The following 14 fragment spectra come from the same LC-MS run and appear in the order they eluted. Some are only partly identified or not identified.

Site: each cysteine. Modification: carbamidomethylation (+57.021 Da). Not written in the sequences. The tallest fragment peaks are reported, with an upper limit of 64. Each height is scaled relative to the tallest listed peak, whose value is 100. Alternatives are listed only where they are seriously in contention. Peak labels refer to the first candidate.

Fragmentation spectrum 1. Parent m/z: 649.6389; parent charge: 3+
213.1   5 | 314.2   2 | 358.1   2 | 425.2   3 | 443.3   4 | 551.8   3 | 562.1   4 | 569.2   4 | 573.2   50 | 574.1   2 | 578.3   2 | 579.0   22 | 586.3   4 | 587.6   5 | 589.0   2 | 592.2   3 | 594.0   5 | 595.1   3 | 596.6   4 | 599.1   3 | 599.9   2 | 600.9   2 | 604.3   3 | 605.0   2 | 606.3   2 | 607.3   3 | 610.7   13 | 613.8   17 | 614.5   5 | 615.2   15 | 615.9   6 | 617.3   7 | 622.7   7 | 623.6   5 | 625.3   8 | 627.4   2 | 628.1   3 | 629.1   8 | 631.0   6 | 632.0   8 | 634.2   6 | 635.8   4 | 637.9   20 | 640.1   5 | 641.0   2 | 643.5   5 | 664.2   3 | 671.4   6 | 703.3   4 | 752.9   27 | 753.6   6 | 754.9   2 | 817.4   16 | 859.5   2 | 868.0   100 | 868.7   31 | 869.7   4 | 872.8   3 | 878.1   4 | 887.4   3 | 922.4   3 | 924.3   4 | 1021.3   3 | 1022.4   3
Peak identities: 213.1: b2, 314.2: b3, 443.3: b4, 573.2: y14-H2O^3+, 579.0: y14^3+, 606.3: b5, 613.8: y10^2+, 671.4: y11^2+, 703.3: b6-H2O, 752.9: y12^2+, 817.4: y13^2+, 868.0: y14^2+
ID: VLTEYDPTSVMHFHDR
Match confidence: 90%
Molecular formula: C86H127N23O27S
Calculated monoisotopic mass: 1945.8992 Da
Matched intensity: 49%
Residues whose order the peaks leave open: V1-L2, P7-R16

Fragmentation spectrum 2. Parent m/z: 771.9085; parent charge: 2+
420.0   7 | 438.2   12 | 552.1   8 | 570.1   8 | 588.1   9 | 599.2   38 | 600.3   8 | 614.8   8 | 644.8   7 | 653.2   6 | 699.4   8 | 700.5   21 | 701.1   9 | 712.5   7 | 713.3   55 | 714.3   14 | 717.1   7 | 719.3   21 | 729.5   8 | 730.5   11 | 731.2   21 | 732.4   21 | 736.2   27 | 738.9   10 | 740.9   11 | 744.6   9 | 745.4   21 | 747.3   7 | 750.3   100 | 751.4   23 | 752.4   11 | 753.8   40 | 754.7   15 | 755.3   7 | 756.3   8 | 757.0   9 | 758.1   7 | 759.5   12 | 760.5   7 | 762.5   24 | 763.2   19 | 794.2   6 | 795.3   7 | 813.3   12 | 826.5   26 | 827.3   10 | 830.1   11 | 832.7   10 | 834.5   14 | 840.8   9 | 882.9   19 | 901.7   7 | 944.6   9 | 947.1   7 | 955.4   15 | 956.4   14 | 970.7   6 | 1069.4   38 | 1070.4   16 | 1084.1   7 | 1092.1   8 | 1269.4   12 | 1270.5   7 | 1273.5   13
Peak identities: 570.1: b6-H2O, 588.1: b6, 599.2: y5, 600.3: y5 M+1, 699.4: b7-H2O, 713.3: y6, 714.3: y6 M+1, 717.1: b7, 813.3: b8-NH3, 826.5: y7, 827.3: y7 M+1, 830.1: b8, 955.4: y8, 1069.4: y9, 1070.4: y9 M+1, 1269.4: y11, 1270.5: y11 M+1
ID: TTASLNEINPIVDR
Match confidence: 90%
Molecular formula: C65H111N19O24
Calculated monoisotopic mass: 1541.8049 Da
Matched intensity: 31%
Residues whose order the peaks leave open: T1-A3, S4-L5, P10-R14

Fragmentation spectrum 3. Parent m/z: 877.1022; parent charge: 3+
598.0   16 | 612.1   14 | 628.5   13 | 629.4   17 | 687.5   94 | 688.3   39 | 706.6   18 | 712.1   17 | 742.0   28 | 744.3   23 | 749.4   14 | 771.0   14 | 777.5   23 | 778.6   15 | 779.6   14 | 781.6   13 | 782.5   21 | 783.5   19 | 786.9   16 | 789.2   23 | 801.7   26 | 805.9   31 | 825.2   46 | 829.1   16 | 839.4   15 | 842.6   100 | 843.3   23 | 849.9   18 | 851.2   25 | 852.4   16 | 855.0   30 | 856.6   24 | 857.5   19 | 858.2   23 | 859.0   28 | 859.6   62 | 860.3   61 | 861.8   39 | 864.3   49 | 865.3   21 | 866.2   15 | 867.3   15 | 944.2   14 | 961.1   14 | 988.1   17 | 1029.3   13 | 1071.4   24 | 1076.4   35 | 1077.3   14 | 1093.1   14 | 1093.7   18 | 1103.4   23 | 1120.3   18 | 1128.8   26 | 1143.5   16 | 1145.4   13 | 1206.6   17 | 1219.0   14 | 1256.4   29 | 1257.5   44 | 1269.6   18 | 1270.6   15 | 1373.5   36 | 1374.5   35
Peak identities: 687.5: y13^2+, 777.5: b14^2+, 789.2: y7, 805.9: b15^2+, 944.2: y18^2+, 1071.4: b20^2+, 1076.4: y10, 1077.3: y10 M+1, 1143.5: b10, 1256.4: b11, 1373.5: y13, 1374.5: y13 M+1
ID: IRDETQTAIDLPAEGDDSDVITVR
Match confidence: 90%
Molecular formula: C109H181N31O44
Calculated monoisotopic mass: 2628.2879 Da
Matched intensity: 23%
Residues whose order the peaks leave open: I1-Q6, T7-D10, P12-E14, S18-V20, I21-R24

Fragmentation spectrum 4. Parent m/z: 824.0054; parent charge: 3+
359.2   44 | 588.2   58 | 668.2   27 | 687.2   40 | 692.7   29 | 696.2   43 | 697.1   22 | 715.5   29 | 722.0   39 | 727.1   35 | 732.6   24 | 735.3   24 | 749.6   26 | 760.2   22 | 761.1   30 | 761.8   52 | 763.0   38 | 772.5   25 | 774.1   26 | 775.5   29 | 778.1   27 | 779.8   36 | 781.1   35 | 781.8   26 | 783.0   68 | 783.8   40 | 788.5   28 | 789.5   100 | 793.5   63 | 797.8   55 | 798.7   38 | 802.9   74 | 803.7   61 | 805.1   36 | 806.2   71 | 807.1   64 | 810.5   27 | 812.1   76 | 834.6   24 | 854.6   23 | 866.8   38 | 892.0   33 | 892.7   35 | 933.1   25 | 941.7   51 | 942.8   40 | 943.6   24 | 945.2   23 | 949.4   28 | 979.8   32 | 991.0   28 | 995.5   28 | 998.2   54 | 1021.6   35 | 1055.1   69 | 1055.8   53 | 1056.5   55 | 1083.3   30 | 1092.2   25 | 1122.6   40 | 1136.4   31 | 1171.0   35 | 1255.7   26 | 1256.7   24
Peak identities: 359.2: y3, 588.2: y5, 668.2: b11^2+, 687.2: y6, 761.1: b13^2+, 892.7: b15^2+, 941.7: b16^2+ or y16^2+, 949.4: y8, 1021.6: y17^2+, 1056.5: b18^2+, 1092.2: b9
ID: CGPNCLQFDDQDADFVNDPSR
Match confidence: 90%
Molecular formula: C101H148N30O39S2
Calculated monoisotopic mass: 2468.9961 Da
Matched intensity: 17%
Residues whose order the peaks leave open: C1-N4, C5-D9, D10-Q11, D12-A13, D14-F15, N17-D18, P19-R21

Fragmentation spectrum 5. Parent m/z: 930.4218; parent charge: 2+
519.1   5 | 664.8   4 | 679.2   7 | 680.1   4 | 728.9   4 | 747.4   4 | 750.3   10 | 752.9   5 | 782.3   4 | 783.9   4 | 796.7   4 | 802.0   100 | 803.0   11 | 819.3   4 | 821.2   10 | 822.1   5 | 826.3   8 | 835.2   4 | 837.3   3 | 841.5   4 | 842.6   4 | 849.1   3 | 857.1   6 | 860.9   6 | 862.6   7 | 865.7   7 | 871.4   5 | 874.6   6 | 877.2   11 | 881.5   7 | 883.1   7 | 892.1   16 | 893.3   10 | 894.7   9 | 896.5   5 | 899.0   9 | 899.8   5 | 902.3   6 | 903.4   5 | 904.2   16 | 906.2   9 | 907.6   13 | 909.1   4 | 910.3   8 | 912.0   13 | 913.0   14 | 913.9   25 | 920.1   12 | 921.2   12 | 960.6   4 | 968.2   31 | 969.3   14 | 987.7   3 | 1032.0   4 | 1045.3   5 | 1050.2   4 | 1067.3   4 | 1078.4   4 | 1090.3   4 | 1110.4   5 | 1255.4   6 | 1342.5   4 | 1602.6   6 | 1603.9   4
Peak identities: 519.1: y5, 679.2: y6, 680.1: y6 M+1, 750.3: y7, 802.0: y15^2+, 821.2: y8, 822.1: y8 M+1, 837.3: y16^2+, 892.1: b8, 893.3: b8 M+1, 968.2: y9, 969.3: y9 M+1, 1067.3: y10, 1110.4: b10, 1255.4: y12, 1342.5: y13, 1602.6: y15
ID: WAPYSSTVFAACTADGR
Match confidence: 99%
Molecular formula: C82H118N22O26S
Calculated monoisotopic mass: 1858.8308 Da
Matched intensity: 43%
Residues whose order the peaks leave open: P3-Y4, S6-T7, T13-R17

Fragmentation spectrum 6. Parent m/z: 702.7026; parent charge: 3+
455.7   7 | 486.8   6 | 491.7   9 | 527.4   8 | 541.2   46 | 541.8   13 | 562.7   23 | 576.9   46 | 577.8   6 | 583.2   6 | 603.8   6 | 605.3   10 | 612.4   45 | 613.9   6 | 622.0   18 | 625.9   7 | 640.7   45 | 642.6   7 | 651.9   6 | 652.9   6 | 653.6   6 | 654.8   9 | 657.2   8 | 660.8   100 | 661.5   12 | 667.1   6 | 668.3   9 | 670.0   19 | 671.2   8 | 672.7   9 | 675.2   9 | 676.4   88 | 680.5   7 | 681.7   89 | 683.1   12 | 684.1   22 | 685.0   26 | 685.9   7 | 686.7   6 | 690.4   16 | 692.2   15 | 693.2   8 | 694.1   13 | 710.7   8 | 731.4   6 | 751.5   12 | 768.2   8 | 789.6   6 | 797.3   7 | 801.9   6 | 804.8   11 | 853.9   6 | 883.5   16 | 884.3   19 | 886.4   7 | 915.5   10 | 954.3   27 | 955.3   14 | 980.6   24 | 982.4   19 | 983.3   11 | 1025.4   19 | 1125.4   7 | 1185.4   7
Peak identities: 491.7: b9^2+, 541.2: b10^2+, 562.7: y10^2+, 576.9: b11^2+, 605.3: y5, 612.4: y11^2+ or b12^2+, 660.8: b13-H2O^2+, 670.0: b13^2+, 751.5: b14^2+, 768.2: y6, 883.5: y7 or b8, 954.3: y17^2+ or y8, 980.6: b18^2+, 982.4: b9, 983.3: b9 M+1, 1025.4: y9
ID: AKIEQELAVVAADYDEITK
Match confidence: 90%
Molecular formula: C93H152N22O33
Calculated monoisotopic mass: 2105.0892 Da
Matched intensity: 40%
Residues whose order the peaks leave open: A1-V9, A12-D13, D15-T18

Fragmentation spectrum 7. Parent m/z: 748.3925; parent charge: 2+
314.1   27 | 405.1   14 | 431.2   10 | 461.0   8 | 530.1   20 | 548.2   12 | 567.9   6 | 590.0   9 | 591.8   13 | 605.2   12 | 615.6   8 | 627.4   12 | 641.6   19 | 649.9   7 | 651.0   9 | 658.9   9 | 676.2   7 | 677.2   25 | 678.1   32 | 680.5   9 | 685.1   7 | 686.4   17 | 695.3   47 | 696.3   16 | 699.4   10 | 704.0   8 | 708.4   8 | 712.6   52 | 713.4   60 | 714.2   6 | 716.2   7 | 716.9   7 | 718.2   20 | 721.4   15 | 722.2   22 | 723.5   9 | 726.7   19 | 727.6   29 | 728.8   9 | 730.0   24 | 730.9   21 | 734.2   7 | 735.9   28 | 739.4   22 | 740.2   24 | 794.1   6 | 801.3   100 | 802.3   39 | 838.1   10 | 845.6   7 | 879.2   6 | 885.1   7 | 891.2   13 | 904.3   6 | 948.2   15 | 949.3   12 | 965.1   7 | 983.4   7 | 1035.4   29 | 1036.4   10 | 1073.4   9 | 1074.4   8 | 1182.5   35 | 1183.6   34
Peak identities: 314.1: b3, 405.1: y4, 461.0: b4, 530.1: b5-H2O, 548.2: b5, 591.8: y11^2+, 605.2: y6, 677.2: b6-H2O, 695.3: b6, 696.3: b6 M+1, 739.4: precursor-H2O^2+, 801.3: y8, 802.3: y8 M+1, 891.2: b8, 1035.4: y10, 1036.4: y10 M+1, 1073.4: b10-H2O, 1182.5: y11
ID: DVVFSFPVTVSNGK
Match confidence: 99%
Molecular formula: C69H106N16O21
Calculated monoisotopic mass: 1494.7718 Da
Matched intensity: 40%
Residues whose order the peaks leave open: D1-V3, P7-V8, T9-V10, S11-K14

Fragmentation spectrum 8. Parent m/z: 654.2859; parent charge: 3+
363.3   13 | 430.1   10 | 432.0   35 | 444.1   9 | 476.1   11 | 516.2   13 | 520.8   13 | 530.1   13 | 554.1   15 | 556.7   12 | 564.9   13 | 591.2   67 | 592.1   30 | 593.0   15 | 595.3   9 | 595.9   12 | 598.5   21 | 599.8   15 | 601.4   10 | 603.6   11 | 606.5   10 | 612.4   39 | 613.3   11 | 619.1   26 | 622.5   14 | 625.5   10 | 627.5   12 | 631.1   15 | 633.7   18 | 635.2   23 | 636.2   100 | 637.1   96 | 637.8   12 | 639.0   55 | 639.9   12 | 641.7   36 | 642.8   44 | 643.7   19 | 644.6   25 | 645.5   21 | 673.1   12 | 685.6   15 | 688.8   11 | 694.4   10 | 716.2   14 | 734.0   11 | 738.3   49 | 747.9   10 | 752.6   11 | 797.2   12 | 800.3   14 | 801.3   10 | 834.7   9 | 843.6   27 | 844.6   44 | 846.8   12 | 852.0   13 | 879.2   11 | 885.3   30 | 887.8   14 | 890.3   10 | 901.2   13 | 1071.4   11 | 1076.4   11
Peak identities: 363.3: y3, 476.1: y4, 591.2: y5, 592.1: y5 M+1, 612.4: b9^2+, 685.6: b10^2+, 738.3: y6, 800.3: y12^2+ or b12^2+, 843.6: b13^2+ or y13^2+, 885.3: y7, 890.3: b7, 901.2: y14^2+, 1071.4: y8, 1076.4: b8
ID: CNSYHPMWFFDLSTR
Match confidence: 99%
Molecular formula: C89H121N23O24S2
Calculated monoisotopic mass: 1959.8396 Da
Matched intensity: 26%
Residues whose order the peaks leave open: N2-M7, S13-R15

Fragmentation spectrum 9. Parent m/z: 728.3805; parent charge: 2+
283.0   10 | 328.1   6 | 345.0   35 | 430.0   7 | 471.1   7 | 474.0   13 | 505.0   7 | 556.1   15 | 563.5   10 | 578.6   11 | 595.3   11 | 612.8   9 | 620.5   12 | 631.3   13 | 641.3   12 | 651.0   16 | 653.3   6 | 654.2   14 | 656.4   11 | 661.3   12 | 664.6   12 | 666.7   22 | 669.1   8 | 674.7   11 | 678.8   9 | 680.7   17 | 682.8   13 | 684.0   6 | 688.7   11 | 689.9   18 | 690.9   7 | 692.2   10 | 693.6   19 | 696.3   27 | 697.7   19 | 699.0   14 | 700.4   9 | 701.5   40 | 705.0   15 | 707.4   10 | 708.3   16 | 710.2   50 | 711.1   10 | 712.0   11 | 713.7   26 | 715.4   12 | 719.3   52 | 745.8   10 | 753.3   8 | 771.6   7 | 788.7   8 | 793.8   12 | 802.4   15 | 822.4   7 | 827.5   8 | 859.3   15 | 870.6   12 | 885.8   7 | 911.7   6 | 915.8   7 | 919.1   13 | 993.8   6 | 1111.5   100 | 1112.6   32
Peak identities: 345.0: b3, 612.8: y10^2+, 654.2: b6, 701.5: y5, 719.3: precursor-H2O^2+, 802.4: y6, 1111.5: y9, 1112.6: y9 M+1
ID: CALPIVTYLDYK
Match confidence: 90%
Molecular formula: C68H106N14O19S
Calculated monoisotopic mass: 1454.7479 Da
Matched intensity: 30%
Residues whose order the peaks leave open: C1-A2, P4-V6, Y8-K12

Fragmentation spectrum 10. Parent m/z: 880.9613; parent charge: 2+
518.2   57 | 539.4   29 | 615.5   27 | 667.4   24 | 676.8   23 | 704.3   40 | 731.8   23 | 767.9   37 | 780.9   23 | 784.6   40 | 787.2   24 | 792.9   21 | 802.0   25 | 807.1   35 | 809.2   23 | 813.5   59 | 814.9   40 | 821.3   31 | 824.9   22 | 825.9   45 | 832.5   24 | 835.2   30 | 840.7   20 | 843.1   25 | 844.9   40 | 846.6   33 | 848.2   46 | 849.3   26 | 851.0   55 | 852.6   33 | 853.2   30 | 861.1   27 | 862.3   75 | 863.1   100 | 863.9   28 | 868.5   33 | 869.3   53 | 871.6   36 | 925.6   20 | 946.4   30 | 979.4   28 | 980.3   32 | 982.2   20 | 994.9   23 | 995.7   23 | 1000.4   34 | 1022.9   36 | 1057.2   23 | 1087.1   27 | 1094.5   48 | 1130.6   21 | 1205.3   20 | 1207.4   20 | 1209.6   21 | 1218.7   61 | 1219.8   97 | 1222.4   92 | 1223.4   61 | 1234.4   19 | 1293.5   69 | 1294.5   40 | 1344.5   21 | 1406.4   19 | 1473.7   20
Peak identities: 518.2: y4, 539.4: b5, 667.4: b6, 704.3: y6, 767.9: y13^2+, 824.9: y14^2+, 832.5: y7, 979.4: y8, 1094.5: y9, 1222.4: y10, 1223.4: y10 M+1, 1293.5: y11, 1294.5: y11 M+1, 1344.5: b12, 1473.7: b13
ID: LLQLAQDFQDATELR
Match confidence: 99%
Molecular formula: C77H125N21O26
Calculated monoisotopic mass: 1759.9105 Da
Matched intensity: 27%
Residues whose order the peaks leave open: Q3-L4, D10-A11, L14-R15

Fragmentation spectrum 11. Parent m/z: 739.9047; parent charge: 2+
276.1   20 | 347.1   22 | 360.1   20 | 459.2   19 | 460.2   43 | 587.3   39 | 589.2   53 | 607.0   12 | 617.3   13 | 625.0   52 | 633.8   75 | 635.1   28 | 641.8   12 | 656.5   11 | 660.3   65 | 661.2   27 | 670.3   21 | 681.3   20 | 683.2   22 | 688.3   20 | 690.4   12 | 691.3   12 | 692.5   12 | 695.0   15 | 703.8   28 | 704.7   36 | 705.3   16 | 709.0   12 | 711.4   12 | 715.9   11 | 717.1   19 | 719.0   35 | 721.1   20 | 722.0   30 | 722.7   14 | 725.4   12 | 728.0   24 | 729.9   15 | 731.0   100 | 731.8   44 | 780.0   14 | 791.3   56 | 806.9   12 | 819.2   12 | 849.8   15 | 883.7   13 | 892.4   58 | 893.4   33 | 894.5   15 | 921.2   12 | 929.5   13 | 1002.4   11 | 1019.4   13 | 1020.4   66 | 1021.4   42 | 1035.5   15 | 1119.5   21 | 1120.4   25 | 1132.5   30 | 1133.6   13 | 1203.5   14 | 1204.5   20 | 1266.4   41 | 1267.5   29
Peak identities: 276.1: y2, 347.1: y3, 360.1: b3, 459.2: b4, 460.2: y4, 587.3: b5, 589.2: y5, 633.8: y11^2+, 660.3: y6, 661.2: y6 M+1, 670.3: b6-H2O, 683.2: y12^2+, 688.3: b6, 731.0: precursor-H2O^2+, 791.3: y7, 892.4: y8, 893.4: y8 M+1, 1002.4: b9-NH3 or y9-H2O, 1019.4: b9, 1020.4: y9, 1021.4: y9 M+1, 1119.5: y10, 1132.5: b10, 1133.6: b10 M+1, 1203.5: b11, 1266.4: y11, 1267.5: y11 M+1
ID: LVFVQTMAELATR
Match confidence: 99%
Molecular formula: C66H111N17O19S
Calculated monoisotopic mass: 1477.7963 Da
Matched intensity: 58%
Residues whose order the peaks leave open: T12-R13

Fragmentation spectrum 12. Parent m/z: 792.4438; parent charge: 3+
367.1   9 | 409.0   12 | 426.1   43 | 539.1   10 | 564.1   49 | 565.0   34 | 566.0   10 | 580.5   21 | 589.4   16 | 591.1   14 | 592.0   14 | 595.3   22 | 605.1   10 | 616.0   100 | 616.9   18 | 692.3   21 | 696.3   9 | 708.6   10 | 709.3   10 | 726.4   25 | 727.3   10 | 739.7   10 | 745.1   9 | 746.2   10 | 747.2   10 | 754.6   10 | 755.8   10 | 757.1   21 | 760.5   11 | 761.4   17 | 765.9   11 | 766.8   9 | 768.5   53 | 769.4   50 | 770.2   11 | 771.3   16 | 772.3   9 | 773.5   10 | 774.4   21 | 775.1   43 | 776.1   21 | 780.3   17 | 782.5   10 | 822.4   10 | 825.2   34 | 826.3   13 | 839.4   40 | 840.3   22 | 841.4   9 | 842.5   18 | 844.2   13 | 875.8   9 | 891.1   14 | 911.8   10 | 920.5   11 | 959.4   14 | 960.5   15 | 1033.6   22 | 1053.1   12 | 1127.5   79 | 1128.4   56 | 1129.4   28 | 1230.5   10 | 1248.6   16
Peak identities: 539.1: b11^2+, 580.5: b12-H2O^2+, 589.4: b12^2+, 595.3: b6, 616.0: b13-H2O^2+, 709.3: y6, 825.2: b17-H2O^2+, 891.1: y17^2+, 959.4: y8, 1033.6: b21^2+, 1127.5: y10, 1128.4: y10 M+1, 1248.6: b13
ID: LSAPIISAPIITAPAYSTANLYK
Match confidence: 60%

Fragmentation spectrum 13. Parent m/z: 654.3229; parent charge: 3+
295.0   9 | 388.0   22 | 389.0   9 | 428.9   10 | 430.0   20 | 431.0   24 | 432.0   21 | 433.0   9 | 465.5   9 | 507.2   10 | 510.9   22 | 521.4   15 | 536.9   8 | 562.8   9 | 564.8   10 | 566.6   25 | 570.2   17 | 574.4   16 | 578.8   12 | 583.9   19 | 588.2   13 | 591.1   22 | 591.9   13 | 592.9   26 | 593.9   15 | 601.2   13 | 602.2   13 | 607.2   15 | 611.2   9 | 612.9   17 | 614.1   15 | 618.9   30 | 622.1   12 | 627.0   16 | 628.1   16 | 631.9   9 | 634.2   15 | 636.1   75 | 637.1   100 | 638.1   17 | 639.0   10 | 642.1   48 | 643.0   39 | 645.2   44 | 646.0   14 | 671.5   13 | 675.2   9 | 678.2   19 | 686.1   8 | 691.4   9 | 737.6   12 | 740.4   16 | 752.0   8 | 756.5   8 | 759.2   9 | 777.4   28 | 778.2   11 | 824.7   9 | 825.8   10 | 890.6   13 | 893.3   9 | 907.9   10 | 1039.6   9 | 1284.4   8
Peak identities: 295.0: b2, 570.2: y10^2+, 583.9: b10-H2O^2+, 591.1: y5, 592.9: b10^2+, 642.1: b11^2+, 678.2: y6, 686.1: b12^2+, 759.2: y7-H2O, 777.4: y7, 778.2: y7 M+1, 907.9: b16^2+
ID: MYTAENIFTLVSDVETK
Match confidence: 90%
Molecular formula: C87H137N19O30S
Calculated monoisotopic mass: 1959.9499 Da
Matched intensity: 20%
Residues whose order the peaks leave open: M1-Y2, T3-I7, F8-L10, D13-T16

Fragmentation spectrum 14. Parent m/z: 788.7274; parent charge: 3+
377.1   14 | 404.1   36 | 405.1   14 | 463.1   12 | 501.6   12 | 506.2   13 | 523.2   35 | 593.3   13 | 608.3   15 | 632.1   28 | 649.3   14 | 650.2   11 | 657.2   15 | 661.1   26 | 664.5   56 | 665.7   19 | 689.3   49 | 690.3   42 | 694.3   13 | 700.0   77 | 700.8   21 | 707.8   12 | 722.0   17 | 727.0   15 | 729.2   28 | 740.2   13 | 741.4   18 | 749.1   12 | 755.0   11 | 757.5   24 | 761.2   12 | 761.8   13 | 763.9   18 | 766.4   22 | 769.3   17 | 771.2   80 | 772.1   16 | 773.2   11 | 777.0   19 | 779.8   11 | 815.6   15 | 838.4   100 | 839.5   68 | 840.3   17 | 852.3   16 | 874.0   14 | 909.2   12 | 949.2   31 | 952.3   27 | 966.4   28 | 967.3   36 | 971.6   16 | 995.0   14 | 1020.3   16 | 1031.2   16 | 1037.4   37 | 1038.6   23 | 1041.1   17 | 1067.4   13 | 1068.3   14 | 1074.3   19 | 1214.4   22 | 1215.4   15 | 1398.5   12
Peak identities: 404.1: y4, 506.2: b5, 593.3: b6, 632.1: y6, 649.3: y12^2+, 664.5: b12^2+, 689.3: y7, 700.0: b13^2+, 740.2: b7, 838.4: b15^2+, 852.3: y8, 952.3: b9, 966.4: y9, 1020.3: y10-NH3, 1037.4: y10, 1067.4: b10, 1074.3: b20^2+, 1214.4: b11, 1215.4: b11 M+1, 1398.5: b13
ID: YAGITSFVLDFLANYGDLDAAK
Match confidence: 99%
Molecular formula: C110H162N24O34
Calculated monoisotopic mass: 2363.1685 Da
Matched intensity: 40%
Residues whose order the peaks leave open: Y1-T5, V8-L9, D17-L18, D19-A20, A21-K22

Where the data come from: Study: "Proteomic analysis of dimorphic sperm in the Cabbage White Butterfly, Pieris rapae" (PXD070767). Sample from Pieris rapae rapae. Sperm from ejaculatory duct separated by panning in PBS with protease inhibitor, pelleted; tryptic peptides on 50 cm PepMap C18, 240 min gradient, Orbitrap Fusion Lumos DDA positive mode, CID MS2; label-free quantification in Proteome Discoverer 2.4. The protease used was trypsin. Instrument: Orbitrap Fusion Lumos, CID. Fragment masses are of low resolution, good to about 0.5 m/z.